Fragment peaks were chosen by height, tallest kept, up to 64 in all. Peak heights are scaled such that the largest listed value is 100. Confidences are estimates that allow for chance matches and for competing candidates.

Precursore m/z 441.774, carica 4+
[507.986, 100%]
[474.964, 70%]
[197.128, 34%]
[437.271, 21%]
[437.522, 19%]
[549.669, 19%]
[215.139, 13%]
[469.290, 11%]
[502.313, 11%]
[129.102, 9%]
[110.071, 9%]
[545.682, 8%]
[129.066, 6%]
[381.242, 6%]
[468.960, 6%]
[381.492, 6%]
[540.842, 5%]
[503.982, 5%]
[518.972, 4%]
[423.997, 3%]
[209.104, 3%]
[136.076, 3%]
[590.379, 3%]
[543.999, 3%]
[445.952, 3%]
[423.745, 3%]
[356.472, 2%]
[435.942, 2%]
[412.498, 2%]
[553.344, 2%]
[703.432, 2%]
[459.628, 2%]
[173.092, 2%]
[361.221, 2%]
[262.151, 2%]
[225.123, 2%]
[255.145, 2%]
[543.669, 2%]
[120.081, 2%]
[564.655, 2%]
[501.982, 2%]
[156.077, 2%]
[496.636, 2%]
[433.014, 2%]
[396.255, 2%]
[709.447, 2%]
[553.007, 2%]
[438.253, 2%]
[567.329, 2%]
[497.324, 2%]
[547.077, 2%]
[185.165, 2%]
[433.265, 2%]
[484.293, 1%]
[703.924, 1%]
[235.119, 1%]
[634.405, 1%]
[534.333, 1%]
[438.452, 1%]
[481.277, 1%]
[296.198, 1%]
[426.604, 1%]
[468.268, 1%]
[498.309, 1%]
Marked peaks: 255.145 -> y_2, 468.268 -> y_4, 709.447 -> y_6, 497.324 -> y_8++, 540.842 -> y_9++, 590.379 -> y_10++, 445.952 -> y_11+++, 474.964 -> y_12+++, 356.472 -> y_12++++, 507.986 -> y_13+++, 381.242 -> y_13++++, 545.682 -> y_14+++, 503.982 -> b_13+++, 549.669 -> b_14+++, 703.432 -> y_12-NH3++, 225.123 -> b_2-H2O, 567.329 -> b_5-H2O, 215.139 -> a_2, 437.271 -> p-H2O++++, 437.522 -> p-NH3++++, 110.071 -> Imm-H, 381.492 -> y_13++++ isotope
First choice: EIVSRVSKRKLGRHV (0.99)
Modifications: none | Elemental formula: C76H138N28O20 | Theoretical neutral mass: 1763.0642 Da | Protein: Ubiquitin-like modifier-activating enzyme 1 (UBA1, P22314) | Species: Homo sapiens | Neutral mass: 1763.067 Da | Residues whose order the peaks leave open: K8-R9, K10-L11, G12-R13

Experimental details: Organisms in this study: Escherichia coli and Homo sapiens. A protease was not used on the sample before the peptides were measured. Fragmentation by HCD; spectra measured on Orbitrap Exploris 480.